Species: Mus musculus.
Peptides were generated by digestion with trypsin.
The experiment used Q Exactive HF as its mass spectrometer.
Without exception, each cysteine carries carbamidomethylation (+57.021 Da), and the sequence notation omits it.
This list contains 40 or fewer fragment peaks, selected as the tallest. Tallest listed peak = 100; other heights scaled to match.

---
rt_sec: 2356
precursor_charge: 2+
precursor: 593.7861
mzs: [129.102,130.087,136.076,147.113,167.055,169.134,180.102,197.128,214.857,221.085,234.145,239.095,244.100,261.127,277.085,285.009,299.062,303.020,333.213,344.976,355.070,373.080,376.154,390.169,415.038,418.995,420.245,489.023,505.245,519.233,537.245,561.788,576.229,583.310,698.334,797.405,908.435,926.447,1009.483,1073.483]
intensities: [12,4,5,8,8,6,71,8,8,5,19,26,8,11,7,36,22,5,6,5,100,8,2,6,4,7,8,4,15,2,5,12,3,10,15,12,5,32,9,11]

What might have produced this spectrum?
IM[Oxidation]EVDYSVSK (99%)

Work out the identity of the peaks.
y1-H2O (129.10), y1-NH3 (130.09), Imm-Y (136.08), y1 (147.11), b2-CH4SO (197.13), y2 (234.15), b2 (261.13), y3 (333.21), internal M[Oxidation]EV (376.15), b3 (390.17), y4 (420.25), y9-CH4SO 2+ (505.25), y9 2+ (537.25), prec-CH4SO 2+ (561.79), y5 (583.31), y6 (698.33), y7 (797.41), y8-H2O (908.44), y8 (926.45), y9-CH4SO (1009.48), y9 (1073.48)